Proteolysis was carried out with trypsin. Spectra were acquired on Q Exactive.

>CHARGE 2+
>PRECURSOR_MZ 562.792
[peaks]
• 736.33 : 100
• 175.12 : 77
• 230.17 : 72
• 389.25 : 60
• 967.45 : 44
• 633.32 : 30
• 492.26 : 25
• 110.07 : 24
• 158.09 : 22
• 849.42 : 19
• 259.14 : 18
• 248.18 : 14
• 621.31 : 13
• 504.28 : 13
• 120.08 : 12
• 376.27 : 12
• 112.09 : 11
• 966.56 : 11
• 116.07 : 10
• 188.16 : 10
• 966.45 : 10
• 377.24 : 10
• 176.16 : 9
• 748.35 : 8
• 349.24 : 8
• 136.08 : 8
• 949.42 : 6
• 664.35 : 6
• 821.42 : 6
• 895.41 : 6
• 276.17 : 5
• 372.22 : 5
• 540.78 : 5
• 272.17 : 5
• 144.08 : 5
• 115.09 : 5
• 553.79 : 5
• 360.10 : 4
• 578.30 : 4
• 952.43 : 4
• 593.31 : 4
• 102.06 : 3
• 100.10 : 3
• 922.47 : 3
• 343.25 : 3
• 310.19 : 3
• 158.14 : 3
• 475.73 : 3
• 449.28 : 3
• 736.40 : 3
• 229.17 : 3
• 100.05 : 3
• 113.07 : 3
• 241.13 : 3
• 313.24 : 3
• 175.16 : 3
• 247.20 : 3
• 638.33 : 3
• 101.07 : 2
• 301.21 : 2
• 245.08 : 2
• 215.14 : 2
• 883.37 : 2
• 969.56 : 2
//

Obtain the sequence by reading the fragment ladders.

Neutral mass 1123.569 Da (precursor m/z 562.792, 2+).

y ions in order from the C-terminus, measured from water plus a proton (19.018):
y1 175.12: +156.10 = R
y2 276.17: +101.05 = T
y3 389.25: +113.08 = L/I
y4 504.28: +115.03 = D
y5 633.32: +129.04 = E
y6 748.35: +115.03 = D
Delta (MH+ - last y): 376.23 = F with the terminal +229.16

b series, N-terminal end first, starting from the mass of a proton (1.007):
b1 377.24: +376.23 = F with the terminal +229.16
b2 492.26: +115.02 = D
b3 621.31: +129.05 = E
b4 736.33: +115.02 = D
b5 849.42: +113.09 = L/I
Whole peptide (MH+, less water) minus the last b ion: 257.15 = a mass that would fit R + T

Peptide matched to the spectrum: [TMT6plex]-FDEDLTR, computed mass 1123.571 Da. Note that the steps do not separate L from I.

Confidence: confident, 99%
Interpreted peaks: 102.06 is immonium E, 112.09 is immonium R-NH3, 120.08 is immonium F, 158.09 is y1-NH3, 175.12 is y1, 215.14 is int. LT, 230.17 is cleaved tag, 245.08 is int. DE, 259.14 is y2-NH3, 276.17 is y2, 349.24 is a1, 360.10 is int. DED, 372.22 is y3-NH3, 377.24 is b1, 389.25 is y3, 492.26 is b2, 504.28 is y4, 553.79 is prec-H2O²⁺, 593.31 is a3, 621.31 is b3, 633.32 is y5, 736.33 is b4, 748.35 is y6, 821.42 is a5, 849.42 is b5